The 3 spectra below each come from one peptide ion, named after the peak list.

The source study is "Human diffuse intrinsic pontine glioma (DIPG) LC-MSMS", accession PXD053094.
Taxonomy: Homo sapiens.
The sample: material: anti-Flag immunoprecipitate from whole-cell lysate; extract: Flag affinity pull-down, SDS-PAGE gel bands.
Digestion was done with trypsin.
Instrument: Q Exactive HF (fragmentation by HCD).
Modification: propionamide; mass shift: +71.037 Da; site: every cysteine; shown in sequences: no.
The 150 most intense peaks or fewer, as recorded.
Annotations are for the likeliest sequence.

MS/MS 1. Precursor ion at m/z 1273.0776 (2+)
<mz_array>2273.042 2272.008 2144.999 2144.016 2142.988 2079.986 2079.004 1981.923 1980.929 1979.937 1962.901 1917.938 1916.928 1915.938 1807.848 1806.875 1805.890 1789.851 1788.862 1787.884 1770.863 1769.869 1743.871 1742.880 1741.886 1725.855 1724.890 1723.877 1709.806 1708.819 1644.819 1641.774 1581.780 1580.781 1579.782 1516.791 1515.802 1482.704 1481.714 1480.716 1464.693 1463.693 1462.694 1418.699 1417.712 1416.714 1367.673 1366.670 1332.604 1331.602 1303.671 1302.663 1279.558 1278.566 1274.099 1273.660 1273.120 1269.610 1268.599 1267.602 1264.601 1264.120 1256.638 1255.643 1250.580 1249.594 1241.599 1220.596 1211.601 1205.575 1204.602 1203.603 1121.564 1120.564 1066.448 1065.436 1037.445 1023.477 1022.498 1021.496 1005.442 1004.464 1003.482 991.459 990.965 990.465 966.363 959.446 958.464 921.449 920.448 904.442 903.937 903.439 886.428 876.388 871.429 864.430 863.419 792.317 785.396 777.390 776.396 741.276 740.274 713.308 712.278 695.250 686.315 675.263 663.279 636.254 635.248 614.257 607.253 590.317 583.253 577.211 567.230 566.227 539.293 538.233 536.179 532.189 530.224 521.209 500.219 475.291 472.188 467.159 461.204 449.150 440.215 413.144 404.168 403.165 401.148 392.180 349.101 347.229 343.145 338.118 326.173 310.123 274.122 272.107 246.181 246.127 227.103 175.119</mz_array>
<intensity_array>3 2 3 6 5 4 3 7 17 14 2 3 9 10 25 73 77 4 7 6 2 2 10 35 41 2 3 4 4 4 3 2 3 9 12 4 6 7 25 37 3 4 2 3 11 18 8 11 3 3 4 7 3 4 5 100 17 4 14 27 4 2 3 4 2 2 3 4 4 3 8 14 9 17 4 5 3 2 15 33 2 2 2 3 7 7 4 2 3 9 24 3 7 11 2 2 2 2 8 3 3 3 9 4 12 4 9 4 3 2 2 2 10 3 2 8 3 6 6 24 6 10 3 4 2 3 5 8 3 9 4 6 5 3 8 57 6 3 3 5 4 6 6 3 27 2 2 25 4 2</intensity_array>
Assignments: y2 at 246.181; y3 at 347.229; y4 at 475.291; y5 at 590.317; y6 at 776.396; y7 at 863.419; y8 at 920.448; y9 at 1021.496; y10 at 1120.564; y11 at 1267.602; y12 at 1366.670; y13 at 1480.716; y14 at 1579.782; y15 at 1708.819; y16 at 1805.890; y16 2+ at 903.439; y17 at 1979.937; y17 2+ at 990.465; y18 at 2142.988; y19 at 2272.008; b2 at 274.122; b3 at 403.165; b4 at 566.227; b5 at 740.274; b7 at 966.363; b8 at 1065.436; b10 at 1278.566; y9-H2O at 1003.482; y9-NH3 at 1004.464; y11-CH4SO at 1203.603; y11-H2O at 1249.594; y11-NH3 at 1250.580; y12-CH4SO at 1302.663; y13-CH4SO at 1416.714; y13-H2O at 1462.694; y13-NH3 at 1463.693; y15-CH4SO at 1644.819; y16-CH4SO at 1741.886; y16-H2O at 1787.884; y16-NH3 at 1788.862; y17-NH3 at 1962.901; y17-CH4SO 2+ at 958.464; a2 at 246.127; a4 at 538.233; a5 at 712.278; a8 at 1037.445; PE internal at 227.103; CP internal at 272.107; YC-CO internal at 310.123; PEV internal at 326.173; YC internal at 338.118; VEY internal at 392.180; CPE internal at 401.148; PEVN internal at 440.215; EYC-H2O internal at 449.150; EYC internal at 467.159; CPEV internal at 500.219; PEVNVM(+15.99) internal at 686.315; b3 iso1 at 404.168; b4 iso1 at 567.230; b5 iso1 at 741.276; y16 2+ iso1 at 903.937; y16 2+ iso2 at 904.442; y8 iso1 at 921.449; y17 2+ iso1 at 990.965; y17 2+ iso2 at 991.459; y9 iso1 at 1022.498; b8 iso1 at 1066.448; y10 iso1 at 1121.564; y11-CH4SO iso1 at 1204.602; y11 iso1 at 1268.599; y11 iso2 at 1269.610; y12-CH4SO iso1 at 1303.671; y12 iso1 at 1367.673; y13-CH4SO iso1 at 1417.712; y13-NH3 iso1 at 1464.693; y13 iso1 at 1481.714; y14 iso1 at 1580.781; y14 iso2 at 1581.780; y16-CH4SO iso1 at 1742.880; y16-CH4SO iso2 at 1743.871; y16-NH3 iso1 at 1789.851; y17 iso1 at 1980.929; y17 iso2 at 1981.923
Proposed peptide: CVEYCPEVNVM(+15.99)VTGSWDQTVK
Est. probability: 99%
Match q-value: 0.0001
Observed mass: 2544.141 Da

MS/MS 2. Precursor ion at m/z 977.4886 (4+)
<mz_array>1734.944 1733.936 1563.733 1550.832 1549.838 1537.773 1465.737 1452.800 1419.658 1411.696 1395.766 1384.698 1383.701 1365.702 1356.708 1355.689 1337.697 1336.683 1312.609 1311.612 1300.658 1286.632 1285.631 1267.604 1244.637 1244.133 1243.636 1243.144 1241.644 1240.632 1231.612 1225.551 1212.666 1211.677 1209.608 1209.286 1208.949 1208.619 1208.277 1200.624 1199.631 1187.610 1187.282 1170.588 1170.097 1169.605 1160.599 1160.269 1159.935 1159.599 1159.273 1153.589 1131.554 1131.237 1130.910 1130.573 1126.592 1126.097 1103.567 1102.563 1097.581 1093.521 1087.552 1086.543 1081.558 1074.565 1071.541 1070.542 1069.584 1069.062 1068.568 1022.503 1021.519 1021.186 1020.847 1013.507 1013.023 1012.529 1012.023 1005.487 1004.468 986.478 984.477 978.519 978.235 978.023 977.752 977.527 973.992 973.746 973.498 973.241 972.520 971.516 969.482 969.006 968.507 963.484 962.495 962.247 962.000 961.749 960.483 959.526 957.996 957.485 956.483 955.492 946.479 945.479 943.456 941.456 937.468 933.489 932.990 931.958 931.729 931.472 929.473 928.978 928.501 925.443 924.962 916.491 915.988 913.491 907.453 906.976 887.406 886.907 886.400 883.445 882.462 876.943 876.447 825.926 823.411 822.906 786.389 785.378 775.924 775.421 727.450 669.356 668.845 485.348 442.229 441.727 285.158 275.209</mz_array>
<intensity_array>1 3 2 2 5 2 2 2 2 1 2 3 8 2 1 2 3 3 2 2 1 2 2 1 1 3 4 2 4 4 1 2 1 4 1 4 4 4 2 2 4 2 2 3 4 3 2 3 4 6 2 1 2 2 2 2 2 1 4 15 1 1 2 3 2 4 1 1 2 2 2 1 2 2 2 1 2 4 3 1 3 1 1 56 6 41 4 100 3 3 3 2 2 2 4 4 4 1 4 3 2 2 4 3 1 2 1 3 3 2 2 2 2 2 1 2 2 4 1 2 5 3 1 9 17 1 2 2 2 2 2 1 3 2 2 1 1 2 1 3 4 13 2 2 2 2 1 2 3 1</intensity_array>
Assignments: y2 at 275.209; y4 at 485.348; y6 at 727.450; y8 at 971.516; y9 at 1086.543; y10 at 1199.631; y11 at 1336.683; y11 2+ at 668.845; y15 2+ at 825.926; y16 2+ at 876.447; y17 2+ at 932.990; y18 2+ at 968.507; y19 2+ at 1012.023; y20 2+ at 1068.568; y21 2+ at 1126.097; y22 2+ at 1169.605; y28 3+ at 1020.847; y32 3+ at 1159.273; y33 3+ at 1208.277; b3 at 285.158; b9 at 984.477; b12 at 1285.631; b14 2+ at 785.378; b16 2+ at 886.400; b18 2+ at 986.478; b29 3+ at 1022.503; b12-H2O at 1267.604; parent-NH3 4+ at 973.241; y16 2+ iso1 at 876.943; b16 2+ iso1 at 886.907; b16 2+ iso2 at 887.406; y17 2+ iso1 at 933.489; y18 2+ iso1 at 969.006; y8 iso1 at 972.520; parent-NH3 4+ iso1 at 973.498; parent-NH3 4+ iso2 at 973.746; parent-NH3 4+ iso3 at 973.992; y19 2+ iso1 at 1012.529; y19 2+ iso2 at 1013.023; y28 3+ iso1 at 1021.186; y28 3+ iso2 at 1021.519; y20 2+ iso1 at 1069.062; y9 iso1 at 1087.552; y21 2+ iso1 at 1126.592; y32 3+ iso1 at 1159.599; y32 3+ iso2 at 1159.935; y32 3+ iso3 at 1160.269; y22 2+ iso1 at 1170.097; y33 3+ iso1 at 1208.619; y33 3+ iso2 at 1208.949; y33 3+ iso3 at 1209.286; b12 iso1 at 1286.632; y11 iso1 at 1337.697
Proposed peptide: ANVM(+15.99)SSQLHSLTHFSDISALTGGTVHLDEDQNPIKK
Est. probability: 99%
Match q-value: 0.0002
Observed mass: 3905.925 Da

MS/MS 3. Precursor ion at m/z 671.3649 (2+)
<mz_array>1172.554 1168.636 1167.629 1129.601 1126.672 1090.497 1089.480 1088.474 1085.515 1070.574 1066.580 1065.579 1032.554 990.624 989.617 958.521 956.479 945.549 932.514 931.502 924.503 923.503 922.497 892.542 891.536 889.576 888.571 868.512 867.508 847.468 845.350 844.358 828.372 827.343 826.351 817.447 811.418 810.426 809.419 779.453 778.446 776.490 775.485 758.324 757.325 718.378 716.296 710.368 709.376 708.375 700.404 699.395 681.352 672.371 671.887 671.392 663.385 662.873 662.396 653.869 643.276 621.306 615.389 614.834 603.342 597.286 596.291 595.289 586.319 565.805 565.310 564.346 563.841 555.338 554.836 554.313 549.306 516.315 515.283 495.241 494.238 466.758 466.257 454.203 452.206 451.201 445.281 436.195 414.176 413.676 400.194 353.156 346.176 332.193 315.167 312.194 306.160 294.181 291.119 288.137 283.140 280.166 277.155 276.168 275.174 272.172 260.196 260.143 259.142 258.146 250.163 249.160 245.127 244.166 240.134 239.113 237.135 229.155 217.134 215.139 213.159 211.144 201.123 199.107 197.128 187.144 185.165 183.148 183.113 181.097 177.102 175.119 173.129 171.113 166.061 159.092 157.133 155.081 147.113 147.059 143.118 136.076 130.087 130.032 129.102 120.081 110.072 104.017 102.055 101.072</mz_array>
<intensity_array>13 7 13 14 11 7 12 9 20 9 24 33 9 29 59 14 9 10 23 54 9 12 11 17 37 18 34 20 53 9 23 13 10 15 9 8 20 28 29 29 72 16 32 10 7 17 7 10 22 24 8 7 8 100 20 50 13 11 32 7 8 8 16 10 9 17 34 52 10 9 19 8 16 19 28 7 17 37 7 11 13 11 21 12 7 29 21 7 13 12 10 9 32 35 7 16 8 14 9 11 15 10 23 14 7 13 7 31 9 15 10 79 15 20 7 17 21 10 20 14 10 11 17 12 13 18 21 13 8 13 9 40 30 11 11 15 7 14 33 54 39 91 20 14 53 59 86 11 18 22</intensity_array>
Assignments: y1 at 147.113; y2 at 275.174; y3 at 332.193; y4 at 445.281; y5 at 516.315; y6 at 615.389; y7 at 778.446; y8 at 891.536; y9 at 1065.579; y10 2+ at 614.834; b2 at 277.155; b3 at 451.201; y1-H2O at 129.102; y1-NH3 at 130.087; y2-NH3 at 258.146; y3-NH3 at 315.167; b2-H2O at 259.142; a2 at 249.160; Q immonium at 101.072; Y immonium at 136.076; a2 iso1 at 250.163; b3 iso1 at 452.206; y7 iso1 at 779.453; y8 iso1 at 892.542; y9 iso1 at 1066.580
Proposed peptide: LYCIYVAIGQK
Est. probability: 99%
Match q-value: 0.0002
Observed mass: 1340.715 Da